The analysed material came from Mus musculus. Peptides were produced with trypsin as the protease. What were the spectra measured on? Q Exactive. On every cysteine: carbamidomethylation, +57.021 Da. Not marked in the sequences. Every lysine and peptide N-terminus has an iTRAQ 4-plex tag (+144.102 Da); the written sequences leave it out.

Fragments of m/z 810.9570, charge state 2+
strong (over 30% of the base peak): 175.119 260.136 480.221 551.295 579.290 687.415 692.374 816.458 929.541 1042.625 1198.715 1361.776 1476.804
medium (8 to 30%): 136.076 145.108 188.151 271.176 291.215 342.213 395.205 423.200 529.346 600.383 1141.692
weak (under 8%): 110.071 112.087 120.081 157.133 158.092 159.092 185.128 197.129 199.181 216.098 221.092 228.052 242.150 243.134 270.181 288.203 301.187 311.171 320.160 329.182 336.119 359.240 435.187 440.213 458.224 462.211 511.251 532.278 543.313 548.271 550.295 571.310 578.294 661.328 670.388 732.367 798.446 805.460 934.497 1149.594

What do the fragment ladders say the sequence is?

The 2+ precursor at m/z 810.9570 corresponds to a neutral mass of 1619.899 Da.

y series (read from the C-terminus; start 19.018, water plus a proton):
y1 175.119: +156.101 = R
y2 288.203: +113.084 = L/I
y3 359.240: +71.037 = A
y5 529.346: +170.106 = possibly A + V, or G + L/I
y6 600.383: +71.037 = A
y7 687.415: +87.032 = S
y8 816.458: +129.043 = E
y9 929.541: +113.083 = L/I
y10 1042.625: +113.084 = L/I
y11 1141.692: +99.067 = V
y12 1198.715: +57.023 = G
y13 1361.776: +163.061 = Y
Between the last y ion and the whole peptide (MH+): 259.13 = D with the terminal +144.10

From the N-terminus, the b series, with one proton (1.007) as its origin:
b1 260.136: +259.129 = D with the terminal +144.10
b2 423.200: +163.064 = Y
b3 480.221: +57.021 = G
b4 579.290: +99.069 = V
b5 692.374: +113.084 = L/I
b6 805.460: +113.086 = L/I
b7 934.497: +129.037 = E
b? 1149.594: +215.097 = possibly N + T, or Q + S

b 1149.594 plus y 529.346 differs from the neutral mass plus two protons by 57.03 = G
b 1149.594 plus y 359.240 differs from the neutral mass plus two protons by 113.08 = L/I

Result: DYGVLLESAGIALR, 1619.900 Da (calculated). The steps do not tell L from I, so the letters chosen there are not shown by the ladders.

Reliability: 0.99
Matched peaks: [(175.119, "y1"), (288.203, "y2"), (359.240, "y3"), (529.346, "y5"), (600.383, "y6"), (687.415, "y7"), (816.458, "y8"), (929.541, "y9"), (1042.625, "y10"), (1141.692, "y11"), (1198.715, "y12"), (1361.776, "y13"), (260.136, "b1"), (423.200, "b2"), (480.221, "b3"), (579.290, "b4"), (692.374, "b5"), (805.460, "b6"), (934.497, "b7"), (1149.594, "b10"), (158.092, "y1-NH3"), (271.176, "y2-NH3"), (342.213, "y3-NH3"), (670.388, "y7-NH3"), (798.446, "y8-H2O"), (462.211, "b3-H2O"), (395.205, "a2"), (551.295, "a4"), (157.133, "int IA-CO"), (185.128, "int IA"), (216.098, "int SAG"), (221.092, "int YG"), (242.150, "int AGI"), (243.134, "int LE"), (270.181, "int GVL"), (320.160, "int YGV"), (329.182, "int SAGI"), (112.087, "immonium R-NH3"), (136.076, "immonium Y"), (145.108, "tag ion")]